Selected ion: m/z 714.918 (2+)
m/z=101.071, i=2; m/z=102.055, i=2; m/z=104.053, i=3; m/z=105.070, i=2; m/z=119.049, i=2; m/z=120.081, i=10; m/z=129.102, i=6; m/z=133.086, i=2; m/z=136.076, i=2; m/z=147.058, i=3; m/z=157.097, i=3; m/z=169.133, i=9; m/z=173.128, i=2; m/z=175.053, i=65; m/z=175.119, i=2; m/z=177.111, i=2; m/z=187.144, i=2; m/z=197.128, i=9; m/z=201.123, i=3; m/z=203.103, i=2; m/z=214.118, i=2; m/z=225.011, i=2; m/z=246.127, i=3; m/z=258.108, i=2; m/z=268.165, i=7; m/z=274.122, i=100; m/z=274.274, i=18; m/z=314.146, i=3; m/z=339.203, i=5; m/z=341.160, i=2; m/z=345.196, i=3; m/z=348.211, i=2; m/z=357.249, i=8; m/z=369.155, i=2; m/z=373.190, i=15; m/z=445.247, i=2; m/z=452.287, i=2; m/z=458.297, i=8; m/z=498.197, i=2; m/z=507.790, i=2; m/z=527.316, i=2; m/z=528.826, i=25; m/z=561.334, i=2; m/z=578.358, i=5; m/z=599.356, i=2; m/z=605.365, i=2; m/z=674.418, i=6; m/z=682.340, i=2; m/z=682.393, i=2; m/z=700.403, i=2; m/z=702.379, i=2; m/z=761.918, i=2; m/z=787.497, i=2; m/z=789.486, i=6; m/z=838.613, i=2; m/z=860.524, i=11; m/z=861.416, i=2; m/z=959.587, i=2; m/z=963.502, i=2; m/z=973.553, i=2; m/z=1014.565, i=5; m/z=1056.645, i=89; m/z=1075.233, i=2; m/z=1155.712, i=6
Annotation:
357.249: y3 +PLK
458.297: y4 +T
605.365: y5 +F
789.486: y7 +AL
860.524: y8 +A
959.587: y9 +V
1056.645: y10 +P
528.826: y10^2+
1155.712: y11 +V
578.358: y11^2+
175.053: b1 +(+43.01)-M
274.122: b2 +V
373.190: b3 +V
129.102: y1-H2O
147.058: a1
246.127: a2
345.196: a3
169.133: internal-VP-CO
197.128: internal-VP
268.165: internal-PVA
339.203: internal-PVAA
452.287: internal-PVAAL
599.356: internal-PVAALF
104.053: imm(M)
120.081: imm(F)
ID: (+43.01)-MVVPVAALFTPLK (0.99)
Modified residues: carbamylation on the N-terminus
Chemical formula: C68H113N15O16S
Share of listed intensity explained: 80%
Precursor neutral mass: 1427.821 Da
Order not shown by the fragments: A7-L8, P11-K13

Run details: The sample material stems from Homo sapiens. The sample: material: cells; strain: 143B.TK- and its rho0 derivative (mixed); method: SILAC labelling, Q Exactive; silac mix: rho0 cells versus parental 143B.TK- cells. Digestion protease: trypsin. How were the ions fragmented? By HCD.